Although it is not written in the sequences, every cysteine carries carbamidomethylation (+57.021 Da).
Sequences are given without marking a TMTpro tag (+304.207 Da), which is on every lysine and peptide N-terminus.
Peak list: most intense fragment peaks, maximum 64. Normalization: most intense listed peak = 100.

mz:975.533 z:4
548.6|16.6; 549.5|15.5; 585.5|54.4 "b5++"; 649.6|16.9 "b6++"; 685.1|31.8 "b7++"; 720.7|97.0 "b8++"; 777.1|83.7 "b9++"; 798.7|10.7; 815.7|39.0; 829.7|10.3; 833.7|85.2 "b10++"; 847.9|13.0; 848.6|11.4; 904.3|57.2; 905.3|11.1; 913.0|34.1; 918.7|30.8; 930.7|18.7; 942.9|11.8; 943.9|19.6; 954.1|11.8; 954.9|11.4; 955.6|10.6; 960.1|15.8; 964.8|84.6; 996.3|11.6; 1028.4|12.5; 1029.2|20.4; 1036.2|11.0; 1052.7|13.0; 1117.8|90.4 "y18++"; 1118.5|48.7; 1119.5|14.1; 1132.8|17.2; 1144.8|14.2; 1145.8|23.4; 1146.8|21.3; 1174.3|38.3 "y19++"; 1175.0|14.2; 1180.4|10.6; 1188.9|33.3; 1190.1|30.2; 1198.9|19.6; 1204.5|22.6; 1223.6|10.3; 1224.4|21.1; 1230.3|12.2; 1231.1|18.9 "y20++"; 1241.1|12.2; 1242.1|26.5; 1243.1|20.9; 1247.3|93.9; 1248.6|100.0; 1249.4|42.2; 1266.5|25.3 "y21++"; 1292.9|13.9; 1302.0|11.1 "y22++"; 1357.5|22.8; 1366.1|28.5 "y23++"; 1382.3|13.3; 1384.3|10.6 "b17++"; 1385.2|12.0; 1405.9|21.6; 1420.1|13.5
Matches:
* KTSEDQAAILPGKLELCSDDQGSLSPAR | 90%
Elemental formula: C148[13C]21H283N39[15N]6O56S
Explained intensity: 33%
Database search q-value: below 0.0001
Source protein: Nuclear factor of activated T-cells, cytoplasmic 3 (NFATC3, Q12968)
Protein's organism: Homo sapiens
Observed mass: 3898.103 Da
Residues whose order the peaks leave open: K1-D5, P11-C17, S18-R28

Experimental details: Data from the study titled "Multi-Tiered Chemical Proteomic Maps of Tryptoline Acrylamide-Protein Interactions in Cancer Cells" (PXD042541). This sample is of Homo sapiens origin. Conditions of this sample: strain: Ramos; material: cells. Proteins were subjected to digestion with trypsin. The fragmentation method was CID. Fragment m/z values are accurate only to about 0.5.